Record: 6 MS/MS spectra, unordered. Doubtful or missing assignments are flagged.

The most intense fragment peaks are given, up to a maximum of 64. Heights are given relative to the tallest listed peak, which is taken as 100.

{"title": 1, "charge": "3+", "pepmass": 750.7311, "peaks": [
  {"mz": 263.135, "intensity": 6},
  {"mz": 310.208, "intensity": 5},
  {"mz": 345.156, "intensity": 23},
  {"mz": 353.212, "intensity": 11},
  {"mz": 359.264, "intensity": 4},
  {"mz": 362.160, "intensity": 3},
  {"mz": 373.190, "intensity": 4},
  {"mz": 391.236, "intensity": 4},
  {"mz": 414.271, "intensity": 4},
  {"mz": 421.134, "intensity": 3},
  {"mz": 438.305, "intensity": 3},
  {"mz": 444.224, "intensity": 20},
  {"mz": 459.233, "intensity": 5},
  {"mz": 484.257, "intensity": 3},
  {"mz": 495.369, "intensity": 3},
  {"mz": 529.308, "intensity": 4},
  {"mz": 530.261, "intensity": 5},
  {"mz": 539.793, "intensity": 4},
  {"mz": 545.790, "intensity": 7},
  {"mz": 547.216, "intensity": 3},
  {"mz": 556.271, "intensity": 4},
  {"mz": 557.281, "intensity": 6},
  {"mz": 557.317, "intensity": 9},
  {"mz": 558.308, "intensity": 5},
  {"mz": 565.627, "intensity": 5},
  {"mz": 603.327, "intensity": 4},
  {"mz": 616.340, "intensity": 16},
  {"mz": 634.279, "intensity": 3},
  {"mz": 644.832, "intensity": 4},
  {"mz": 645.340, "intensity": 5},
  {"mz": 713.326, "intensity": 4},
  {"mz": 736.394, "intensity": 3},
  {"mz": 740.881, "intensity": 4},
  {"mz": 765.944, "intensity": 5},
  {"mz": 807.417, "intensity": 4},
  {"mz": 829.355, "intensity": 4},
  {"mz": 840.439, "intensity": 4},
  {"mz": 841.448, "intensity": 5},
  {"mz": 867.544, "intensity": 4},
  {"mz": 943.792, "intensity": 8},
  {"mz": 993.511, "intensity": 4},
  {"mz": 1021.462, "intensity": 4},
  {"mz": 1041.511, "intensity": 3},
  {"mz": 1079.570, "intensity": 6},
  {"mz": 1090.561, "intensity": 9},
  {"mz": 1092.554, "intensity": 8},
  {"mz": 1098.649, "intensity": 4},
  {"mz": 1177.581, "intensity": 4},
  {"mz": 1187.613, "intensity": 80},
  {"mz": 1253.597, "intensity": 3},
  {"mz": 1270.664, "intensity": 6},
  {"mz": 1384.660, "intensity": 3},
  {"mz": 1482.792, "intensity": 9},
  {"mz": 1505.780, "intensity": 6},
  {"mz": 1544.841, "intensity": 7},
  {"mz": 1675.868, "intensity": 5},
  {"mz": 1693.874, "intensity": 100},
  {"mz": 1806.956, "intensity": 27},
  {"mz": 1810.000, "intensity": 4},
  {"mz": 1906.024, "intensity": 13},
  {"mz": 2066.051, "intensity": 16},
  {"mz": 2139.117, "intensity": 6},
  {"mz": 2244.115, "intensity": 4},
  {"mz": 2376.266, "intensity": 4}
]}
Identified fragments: {"y2": 263.135, "y3": 391.236, "y5": 616.340, "y7": 840.439, "y12": 1384.660, "y15": 1693.874, "y16": 1806.956, "y17": 1906.024, "y18": 2066.051, "b3": 345.156, "b4": 444.224, "b5": 557.317, "y13-NH3^2": 740.881, "y15-H2O": 1675.868, "internal C[Carbamidomethyl]VL": 373.190}
Top hit: IAC[Carbamidomethyl]VLPVLMDGIQSHPQKPF - fairly confident
Bond coverage: 9 of 19
Protein: Complement component C7 (C7, P10643)
Taxon: Homo sapiens

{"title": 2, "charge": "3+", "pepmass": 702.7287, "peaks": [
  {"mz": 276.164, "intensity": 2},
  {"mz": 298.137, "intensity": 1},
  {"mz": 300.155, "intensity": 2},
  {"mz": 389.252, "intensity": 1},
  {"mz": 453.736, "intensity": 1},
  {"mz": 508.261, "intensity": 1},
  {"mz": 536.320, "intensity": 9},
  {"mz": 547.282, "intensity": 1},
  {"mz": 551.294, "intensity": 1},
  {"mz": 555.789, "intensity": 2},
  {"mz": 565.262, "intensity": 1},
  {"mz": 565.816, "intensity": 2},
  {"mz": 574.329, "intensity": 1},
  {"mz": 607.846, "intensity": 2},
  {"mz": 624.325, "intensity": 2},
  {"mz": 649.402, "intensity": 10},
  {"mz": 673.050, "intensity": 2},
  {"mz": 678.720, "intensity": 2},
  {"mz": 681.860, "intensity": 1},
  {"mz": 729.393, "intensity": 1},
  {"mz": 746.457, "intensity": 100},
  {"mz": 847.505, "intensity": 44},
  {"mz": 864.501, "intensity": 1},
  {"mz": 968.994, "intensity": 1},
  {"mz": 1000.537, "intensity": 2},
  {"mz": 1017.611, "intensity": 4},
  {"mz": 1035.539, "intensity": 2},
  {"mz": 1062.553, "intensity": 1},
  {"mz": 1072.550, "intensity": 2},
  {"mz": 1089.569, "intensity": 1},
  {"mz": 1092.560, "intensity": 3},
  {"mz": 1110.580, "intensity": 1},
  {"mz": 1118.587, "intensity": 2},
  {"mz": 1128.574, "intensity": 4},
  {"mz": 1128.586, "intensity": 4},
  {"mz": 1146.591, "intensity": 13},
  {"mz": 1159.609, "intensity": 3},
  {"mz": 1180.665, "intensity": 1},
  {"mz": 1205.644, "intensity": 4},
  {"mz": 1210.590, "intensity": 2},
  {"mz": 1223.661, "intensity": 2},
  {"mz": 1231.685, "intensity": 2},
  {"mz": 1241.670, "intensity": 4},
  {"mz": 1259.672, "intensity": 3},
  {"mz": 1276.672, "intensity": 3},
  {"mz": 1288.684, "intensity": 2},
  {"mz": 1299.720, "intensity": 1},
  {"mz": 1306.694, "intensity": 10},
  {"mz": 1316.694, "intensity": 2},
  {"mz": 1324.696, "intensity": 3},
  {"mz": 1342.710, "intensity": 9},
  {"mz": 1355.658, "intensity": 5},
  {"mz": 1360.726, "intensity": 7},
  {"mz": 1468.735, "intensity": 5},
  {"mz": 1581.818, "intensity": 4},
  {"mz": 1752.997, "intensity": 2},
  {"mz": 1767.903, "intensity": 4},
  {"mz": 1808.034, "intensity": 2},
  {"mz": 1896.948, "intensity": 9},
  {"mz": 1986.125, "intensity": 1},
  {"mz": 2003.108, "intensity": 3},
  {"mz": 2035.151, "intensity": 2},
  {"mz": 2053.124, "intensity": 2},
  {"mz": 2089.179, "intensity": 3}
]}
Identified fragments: {"y2": 276.164, "y3": 389.252, "y4": 536.320, "y5": 649.402, "y6": 746.457, "y7": 847.505, "y9": 1017.611, "b3": 300.155, "b9": 1089.569, "b10": 1146.591, "b11": 1259.672, "b12": 1360.726, "b13^2": 729.393, "b9-NH3": 1072.550, "b10-H2O": 1128.574, "b11-H2O": 1241.670, "b12-H2O": 1342.710, "a11": 1231.685}
Top hit: EAVLK[Hex]LSDAGITPLFLTR - tentative

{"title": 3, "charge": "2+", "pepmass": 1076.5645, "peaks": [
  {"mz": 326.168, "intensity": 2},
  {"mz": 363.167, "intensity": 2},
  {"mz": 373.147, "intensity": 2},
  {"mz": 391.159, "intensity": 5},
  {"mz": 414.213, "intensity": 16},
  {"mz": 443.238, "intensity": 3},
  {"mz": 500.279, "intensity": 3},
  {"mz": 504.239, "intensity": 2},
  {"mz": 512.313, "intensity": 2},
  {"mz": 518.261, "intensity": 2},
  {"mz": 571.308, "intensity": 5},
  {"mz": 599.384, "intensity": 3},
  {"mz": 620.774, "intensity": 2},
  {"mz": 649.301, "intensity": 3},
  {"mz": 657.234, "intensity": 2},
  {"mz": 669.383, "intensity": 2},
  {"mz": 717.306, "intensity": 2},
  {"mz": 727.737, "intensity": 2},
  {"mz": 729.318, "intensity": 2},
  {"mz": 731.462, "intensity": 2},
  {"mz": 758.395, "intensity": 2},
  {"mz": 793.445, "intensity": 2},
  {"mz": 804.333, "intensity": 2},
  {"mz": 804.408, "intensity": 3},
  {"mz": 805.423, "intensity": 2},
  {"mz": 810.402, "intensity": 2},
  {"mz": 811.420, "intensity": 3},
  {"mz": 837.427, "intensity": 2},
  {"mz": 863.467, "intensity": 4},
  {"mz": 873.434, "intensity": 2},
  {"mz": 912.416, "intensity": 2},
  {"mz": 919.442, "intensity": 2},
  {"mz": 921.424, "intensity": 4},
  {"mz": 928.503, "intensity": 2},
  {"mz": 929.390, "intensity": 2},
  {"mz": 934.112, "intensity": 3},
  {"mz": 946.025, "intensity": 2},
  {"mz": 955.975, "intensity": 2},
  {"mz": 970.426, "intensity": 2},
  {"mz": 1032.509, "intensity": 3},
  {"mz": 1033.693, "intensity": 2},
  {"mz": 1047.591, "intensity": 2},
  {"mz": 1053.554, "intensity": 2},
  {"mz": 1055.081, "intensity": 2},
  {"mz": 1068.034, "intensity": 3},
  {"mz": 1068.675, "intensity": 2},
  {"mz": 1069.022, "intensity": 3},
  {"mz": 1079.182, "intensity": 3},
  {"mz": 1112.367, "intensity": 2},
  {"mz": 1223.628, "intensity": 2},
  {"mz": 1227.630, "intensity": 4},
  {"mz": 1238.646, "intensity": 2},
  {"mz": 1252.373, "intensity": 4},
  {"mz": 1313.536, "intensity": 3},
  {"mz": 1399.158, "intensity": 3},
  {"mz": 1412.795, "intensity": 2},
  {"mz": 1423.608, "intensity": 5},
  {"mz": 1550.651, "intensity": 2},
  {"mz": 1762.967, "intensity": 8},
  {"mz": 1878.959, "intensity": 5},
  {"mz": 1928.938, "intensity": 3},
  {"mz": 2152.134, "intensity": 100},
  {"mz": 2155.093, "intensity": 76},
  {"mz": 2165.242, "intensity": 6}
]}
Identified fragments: {"y8": 804.408, "y9": 919.442, "y10": 1032.509, "b3": 391.159, "b7": 837.427, "b3-H2O": 373.147, "b14-NH3^2": 758.395, "a3": 363.167, "prec-NH3^2": 1068.034, "prec": 2152.134}
Top hit: DFQPVLHLVALN[Deamidated]SPLSGGMR - doubtful or DFQPVLHLVALNSPLSGGMR[Deamidated] - doubtful or ASALIDRPAPYFERSSSKR with an M+1 precursor - doubtful

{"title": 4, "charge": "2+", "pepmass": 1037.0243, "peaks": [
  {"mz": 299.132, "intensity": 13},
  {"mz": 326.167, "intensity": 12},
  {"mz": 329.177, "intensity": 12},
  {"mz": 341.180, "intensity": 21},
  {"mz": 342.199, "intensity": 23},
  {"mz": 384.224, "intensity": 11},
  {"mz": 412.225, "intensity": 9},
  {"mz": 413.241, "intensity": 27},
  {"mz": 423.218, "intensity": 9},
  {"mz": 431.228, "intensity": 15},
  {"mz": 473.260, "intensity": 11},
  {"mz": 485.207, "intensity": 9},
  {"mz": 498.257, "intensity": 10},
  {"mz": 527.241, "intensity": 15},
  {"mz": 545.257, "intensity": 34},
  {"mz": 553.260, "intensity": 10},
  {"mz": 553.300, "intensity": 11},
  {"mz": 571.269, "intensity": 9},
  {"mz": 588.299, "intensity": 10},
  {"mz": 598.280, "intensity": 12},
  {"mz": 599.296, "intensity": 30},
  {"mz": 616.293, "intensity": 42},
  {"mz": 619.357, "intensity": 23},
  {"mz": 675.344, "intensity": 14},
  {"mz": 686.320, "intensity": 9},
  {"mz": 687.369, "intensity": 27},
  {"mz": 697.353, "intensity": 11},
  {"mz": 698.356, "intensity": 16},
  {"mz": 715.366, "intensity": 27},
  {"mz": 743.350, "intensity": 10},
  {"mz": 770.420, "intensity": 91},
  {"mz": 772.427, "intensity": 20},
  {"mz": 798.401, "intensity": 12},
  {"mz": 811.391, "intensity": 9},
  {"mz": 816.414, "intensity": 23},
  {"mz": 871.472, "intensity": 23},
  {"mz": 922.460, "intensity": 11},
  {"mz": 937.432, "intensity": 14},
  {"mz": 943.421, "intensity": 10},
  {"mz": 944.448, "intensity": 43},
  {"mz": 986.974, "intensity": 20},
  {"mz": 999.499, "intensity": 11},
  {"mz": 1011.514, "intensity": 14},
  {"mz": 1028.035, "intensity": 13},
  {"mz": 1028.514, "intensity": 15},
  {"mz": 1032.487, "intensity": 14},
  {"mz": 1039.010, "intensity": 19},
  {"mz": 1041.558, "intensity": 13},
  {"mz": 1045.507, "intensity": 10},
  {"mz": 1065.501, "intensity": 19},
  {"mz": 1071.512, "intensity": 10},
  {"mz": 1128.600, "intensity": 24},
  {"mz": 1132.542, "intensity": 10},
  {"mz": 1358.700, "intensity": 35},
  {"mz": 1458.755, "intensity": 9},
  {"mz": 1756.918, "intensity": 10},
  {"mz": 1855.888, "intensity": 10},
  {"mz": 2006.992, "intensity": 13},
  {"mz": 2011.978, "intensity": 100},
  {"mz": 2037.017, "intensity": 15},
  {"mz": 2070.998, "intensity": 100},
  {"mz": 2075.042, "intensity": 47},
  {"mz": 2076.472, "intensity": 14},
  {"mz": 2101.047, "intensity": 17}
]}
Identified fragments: {"y4": 423.218, "y7": 770.420, "y8": 871.472, "y10": 1041.558, "y11": 1128.600, "y13": 1358.700, "y17": 1756.918, "y18^2": 922.460, "b6": 545.257, "b7": 616.293, "b8": 715.366, "b9": 816.414, "b11": 1032.487, "b4-H2O": 299.132, "b5-H2O": 412.225, "b6-H2O": 527.241, "b7-H2O": 598.280, "b8-H2O": 697.353, "b9-H2O": 798.401, "b12-H2O": 1071.512, "a7": 588.299, "a8": 687.369, "prec-H2O^2": 1028.035, "prec-NH3^2": 1028.514}
Top hit: TGASIDAVTESGLTPLHVASF - confident
Bond coverage: 11 of 20
Protein: Ankyrin-1 (ANK1, P16157)
Taxon: Homo sapiens

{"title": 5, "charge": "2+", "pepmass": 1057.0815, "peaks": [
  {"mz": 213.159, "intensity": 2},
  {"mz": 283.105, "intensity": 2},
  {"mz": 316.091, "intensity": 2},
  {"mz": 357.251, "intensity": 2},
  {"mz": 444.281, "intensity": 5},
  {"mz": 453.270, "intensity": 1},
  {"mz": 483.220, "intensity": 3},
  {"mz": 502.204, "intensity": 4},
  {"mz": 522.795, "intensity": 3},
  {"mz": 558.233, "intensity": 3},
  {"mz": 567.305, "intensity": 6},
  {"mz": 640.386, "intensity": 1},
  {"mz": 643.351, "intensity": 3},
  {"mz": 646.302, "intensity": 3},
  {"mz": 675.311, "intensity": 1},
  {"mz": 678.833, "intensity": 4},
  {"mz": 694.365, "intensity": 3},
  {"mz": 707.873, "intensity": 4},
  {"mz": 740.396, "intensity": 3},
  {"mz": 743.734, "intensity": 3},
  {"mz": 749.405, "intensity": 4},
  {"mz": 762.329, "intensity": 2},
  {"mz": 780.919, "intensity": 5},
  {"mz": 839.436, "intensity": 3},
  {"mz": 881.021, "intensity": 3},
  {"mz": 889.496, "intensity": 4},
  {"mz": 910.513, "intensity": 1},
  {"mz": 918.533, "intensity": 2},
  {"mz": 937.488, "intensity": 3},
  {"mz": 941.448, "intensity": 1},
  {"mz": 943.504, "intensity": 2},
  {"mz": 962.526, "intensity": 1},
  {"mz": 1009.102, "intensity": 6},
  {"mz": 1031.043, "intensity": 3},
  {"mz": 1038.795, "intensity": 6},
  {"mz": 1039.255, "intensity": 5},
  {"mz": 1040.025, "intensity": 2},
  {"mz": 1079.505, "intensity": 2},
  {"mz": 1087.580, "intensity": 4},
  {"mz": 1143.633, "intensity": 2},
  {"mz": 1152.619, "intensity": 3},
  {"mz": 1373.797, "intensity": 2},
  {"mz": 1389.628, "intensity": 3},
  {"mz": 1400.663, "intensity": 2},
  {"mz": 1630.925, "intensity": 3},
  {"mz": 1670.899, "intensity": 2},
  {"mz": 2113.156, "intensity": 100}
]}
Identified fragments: {"y3": 357.251, "y4": 444.281, "y6": 694.365, "y13": 1373.797, "y16": 1630.925, "y17^2": 889.496, "b4": 483.220, "b8": 839.436, "b11": 1152.619, "y9-H2O": 943.504, "y11-H2O": 1143.633, "y18-NH3^2": 962.526}
Top hit: ATYFGSIVLLSPAVIDSPLK with a sodium ion in place of a proton (+21.982 Da) (unlocalised) - tentative

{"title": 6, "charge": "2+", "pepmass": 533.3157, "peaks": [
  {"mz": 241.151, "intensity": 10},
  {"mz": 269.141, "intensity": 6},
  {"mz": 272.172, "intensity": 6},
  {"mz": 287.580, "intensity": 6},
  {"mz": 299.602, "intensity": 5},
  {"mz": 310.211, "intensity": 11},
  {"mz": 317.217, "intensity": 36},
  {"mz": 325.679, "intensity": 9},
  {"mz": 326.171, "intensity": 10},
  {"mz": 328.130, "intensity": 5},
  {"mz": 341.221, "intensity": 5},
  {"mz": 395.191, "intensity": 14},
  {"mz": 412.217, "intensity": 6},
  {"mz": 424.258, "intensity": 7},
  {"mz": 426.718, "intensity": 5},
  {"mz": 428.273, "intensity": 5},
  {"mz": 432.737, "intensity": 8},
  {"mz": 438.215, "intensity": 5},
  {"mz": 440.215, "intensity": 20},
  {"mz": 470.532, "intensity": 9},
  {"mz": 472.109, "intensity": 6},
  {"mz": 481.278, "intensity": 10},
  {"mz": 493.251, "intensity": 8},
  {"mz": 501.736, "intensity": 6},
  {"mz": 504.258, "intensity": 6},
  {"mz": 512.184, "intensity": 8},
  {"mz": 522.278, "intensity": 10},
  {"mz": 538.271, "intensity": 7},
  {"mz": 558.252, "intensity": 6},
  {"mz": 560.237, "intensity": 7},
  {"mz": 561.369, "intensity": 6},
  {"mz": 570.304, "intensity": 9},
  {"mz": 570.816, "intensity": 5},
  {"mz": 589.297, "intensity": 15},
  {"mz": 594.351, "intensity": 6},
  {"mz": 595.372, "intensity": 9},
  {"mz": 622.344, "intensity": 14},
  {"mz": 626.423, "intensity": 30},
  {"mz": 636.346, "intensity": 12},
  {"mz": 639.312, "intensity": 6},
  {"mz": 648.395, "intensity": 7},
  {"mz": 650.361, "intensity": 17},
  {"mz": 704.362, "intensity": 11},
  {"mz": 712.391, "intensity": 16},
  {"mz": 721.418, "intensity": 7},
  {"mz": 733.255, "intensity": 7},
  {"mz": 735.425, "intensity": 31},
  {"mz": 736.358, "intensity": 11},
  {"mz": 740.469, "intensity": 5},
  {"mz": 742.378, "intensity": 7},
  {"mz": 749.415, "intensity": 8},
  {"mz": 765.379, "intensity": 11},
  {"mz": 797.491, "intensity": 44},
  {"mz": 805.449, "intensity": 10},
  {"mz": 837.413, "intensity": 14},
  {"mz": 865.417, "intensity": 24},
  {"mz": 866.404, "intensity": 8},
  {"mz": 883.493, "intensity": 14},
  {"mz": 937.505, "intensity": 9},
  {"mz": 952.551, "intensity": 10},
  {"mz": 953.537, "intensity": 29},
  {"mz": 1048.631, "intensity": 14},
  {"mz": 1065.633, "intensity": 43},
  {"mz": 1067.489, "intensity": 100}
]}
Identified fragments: {"y3": 317.217, "y6": 626.423, "y7": 740.469, "y8": 797.491, "b3": 326.171, "b4": 440.215, "b6": 650.361, "b7": 749.415, "a2": 241.151, "a4": 412.217, "prec": 1065.633, "internal PIV": 310.211, "internal NPIV": 424.258}
Top hit: [Delta:H(2)C(2)]-LEGNPIVLGK - fairly confident
Bond coverage: 5 of 9
Protein: Mimecan (OGN, P20774)
Taxon: Homo sapiens

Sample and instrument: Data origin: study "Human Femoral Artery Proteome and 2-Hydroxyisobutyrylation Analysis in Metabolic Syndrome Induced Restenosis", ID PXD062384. The specimen is from Homo sapiens. enzyme=trypsin. Measured on timsTOF Pro. The software merged each recognised isotope cluster into one peak at charge 1.